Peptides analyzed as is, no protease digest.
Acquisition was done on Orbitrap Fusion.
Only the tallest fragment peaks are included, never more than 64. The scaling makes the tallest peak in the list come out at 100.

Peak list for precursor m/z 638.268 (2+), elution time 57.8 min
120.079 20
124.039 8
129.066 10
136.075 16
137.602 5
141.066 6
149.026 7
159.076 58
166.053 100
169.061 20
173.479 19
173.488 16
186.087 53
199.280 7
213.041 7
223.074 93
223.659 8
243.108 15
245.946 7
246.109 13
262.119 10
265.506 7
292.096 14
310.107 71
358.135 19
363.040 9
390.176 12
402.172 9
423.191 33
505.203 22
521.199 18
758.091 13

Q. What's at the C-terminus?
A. That is methionine (M).

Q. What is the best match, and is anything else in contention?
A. GQFNQDYLSGM[+15.9949]
Match probability: 99%
Alternative assignments: none

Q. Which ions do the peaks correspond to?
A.
- 166.053: y1
- 223.074: y2
- 310.107: y3
- 423.191: y4
- 186.087: b2
- 159.076: y2-CH4SO
- 246.109: y3-CH4SO
- 292.096: y3-H2O
- 169.061: b2-NH3
- 243.108: internal NQ
- 262.119: internal FN
- 358.135: internal NQD
- 390.176: internal QFN
- 505.203: internal FNQD
- 521.199: internal NQDY
- 120.079: Imm-F
- 136.075: Imm-Y

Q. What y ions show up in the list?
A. y1, y2, y3 and y4.

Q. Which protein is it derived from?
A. Annexin A11 (ANXA11, P50995), residues 47 to 57.

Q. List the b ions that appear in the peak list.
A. b2.

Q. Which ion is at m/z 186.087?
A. m/z: 186.087 | Ion: b2 | Description: the first 2 residues (GQ), charge 1+